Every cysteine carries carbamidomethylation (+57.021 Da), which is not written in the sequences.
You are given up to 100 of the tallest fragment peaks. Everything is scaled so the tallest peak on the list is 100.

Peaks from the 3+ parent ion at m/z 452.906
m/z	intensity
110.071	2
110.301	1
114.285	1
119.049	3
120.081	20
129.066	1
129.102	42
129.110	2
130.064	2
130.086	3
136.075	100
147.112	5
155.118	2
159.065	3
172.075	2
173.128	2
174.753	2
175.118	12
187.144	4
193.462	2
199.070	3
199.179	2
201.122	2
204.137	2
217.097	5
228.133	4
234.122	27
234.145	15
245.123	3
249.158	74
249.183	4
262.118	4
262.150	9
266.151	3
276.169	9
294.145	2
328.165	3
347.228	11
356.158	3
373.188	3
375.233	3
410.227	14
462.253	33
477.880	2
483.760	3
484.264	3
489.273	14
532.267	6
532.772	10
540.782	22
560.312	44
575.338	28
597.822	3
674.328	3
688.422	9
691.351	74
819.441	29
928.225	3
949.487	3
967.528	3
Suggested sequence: YINFKMANLSR (prob. 99%)
Molecular formula: C61H97N17O16S
Monoisotopic mass: 1355.7020 Da
Intensity explained: 69%
Backbone bonds with an ion: 9 of 10
Organism: Homo sapiens
Observed mass: 1355.696 Da
Peak labels:
ion	m/z
immonium F	120.081
immonium Y	136.075
internal LS-CO	173.128
y1	175.118
internal LS	201.122
internal IN	228.133
internal NF-CO	234.122
y2-NH3	245.123
a2	249.158
internal NF	262.118
y2	262.150
internal FK	276.169
b3-H2O	373.188
y3	375.233
y7++	410.227
y8++	483.760
y8++ 13C	484.264
y4	489.273
y9-NH3++	532.267
y9++	540.782
y5	560.312
y6-NH3	674.328
y6	691.351
y7	819.441
y8-NH3	949.487

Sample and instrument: The origin of the sample is Homo sapiens. Digested with trypsin. Fragmentation was done with HCD.